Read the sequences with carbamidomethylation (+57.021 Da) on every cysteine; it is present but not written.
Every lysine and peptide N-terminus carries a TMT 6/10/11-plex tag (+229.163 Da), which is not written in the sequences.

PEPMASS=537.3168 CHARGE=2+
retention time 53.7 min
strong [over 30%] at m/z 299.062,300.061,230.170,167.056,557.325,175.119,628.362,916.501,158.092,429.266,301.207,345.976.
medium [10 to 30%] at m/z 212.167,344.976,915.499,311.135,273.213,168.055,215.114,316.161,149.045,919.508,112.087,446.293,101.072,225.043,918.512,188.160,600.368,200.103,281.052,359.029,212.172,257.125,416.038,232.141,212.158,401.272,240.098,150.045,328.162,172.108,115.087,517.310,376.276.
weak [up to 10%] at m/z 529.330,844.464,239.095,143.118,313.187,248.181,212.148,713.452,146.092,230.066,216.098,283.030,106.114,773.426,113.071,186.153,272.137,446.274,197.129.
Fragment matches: Q immonium 101.072, R-NH3 immonium 112.087, y1-NH3 158.092, y1 175.119, y2-NH3 215.114, tag ion 230.170, y2 232.141, a1 273.213, b1 301.207, int. QAL 313.187, y3-NH3 316.161, int. QQA 328.162, a2 401.272, b2 429.266, y4 446.274, y5 517.310, a3 529.330, b3 557.325, a4 600.368, b4 628.362, y7 773.426
Call: AQQALTGR, probability 99%
PTMs: only the fixed ones; Mass error: -0.1 ppm; Share of listed intensity explained: 40%; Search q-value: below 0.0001

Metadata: Species: Drosophila melanogaster. Conditions of this sample: material: whole embryos; time: 3-5 h after egg laying (post-MZT); extract: iPOND streptavidin pull-down of EdU-labelled nascent chromatin; multiplexed conditions: EdU pulse and thymidine chase replicates. Cleaved with trypsin. Fragmentation type: HCD.